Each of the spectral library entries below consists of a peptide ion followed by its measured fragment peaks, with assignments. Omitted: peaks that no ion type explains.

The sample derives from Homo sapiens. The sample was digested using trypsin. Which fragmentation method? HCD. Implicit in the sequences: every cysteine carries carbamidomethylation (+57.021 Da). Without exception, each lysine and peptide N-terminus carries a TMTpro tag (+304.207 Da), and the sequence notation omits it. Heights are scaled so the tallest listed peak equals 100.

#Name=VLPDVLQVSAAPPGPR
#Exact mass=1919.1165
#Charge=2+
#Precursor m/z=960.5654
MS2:
mz 175.119 intens 7 (y1+);
mz 213.087 intens 5 (PD internal);
mz 242.150 intens 3 (LQ internal);
mz 252.135 intens 3 (PPG internal);
mz 272.172 intens 3 (y2+);
mz 305.216 intens 25 (intact tag);
mz 312.154 intens 4 (PDV internal);
mz 376.289 intens 35 (a1+);
mz 404.284 intens 100 (b1+);
mz 409.219 intens 6 (y4-NH3+);
mz 425.240 intens 5 (LPDV internal);
mz 489.374 intens 7 (a2+);
mz 506.272 intens 33 (y5-NH3+);
mz 517.368 intens 57 (b2+);
mz 523.298 intens 38 (y5+);
mz 553.300 intens 5 (PDVLQ internal);
mz 594.335 intens 8 (y6+);
mz 652.365 intens 4 (PDVLQV internal);
mz 665.372 intens 5 (y7+);
mz 729.447 intens 20 (b4+);
mz 752.404 intens 14 (y8+);
mz 828.515 intens 12 (b5+);
mz 851.474 intens 9 (y9+);
mz 941.601 intens 8 (b6+);
mz 979.531 intens 14 (y10+);
mz 1069.660 intens 6 (b7+);
mz 1092.615 intens 14 (y11+);
mz 1168.726 intens 3 (b8+);
mz 1191.682 intens 49 (y12+);
mz 1289.692 intens 5 (y13-NH3+);
mz 1306.712 intens 8 (y13+);
mz 1385.752 intens 3 (y14-H2O+);
mz 1397.839 intens 3 (b11+);
mz 1403.762 intens 92 (y14+);
mz 1516.846 intens 37 (y15+)
$$$$
Estimated confidence: almost certain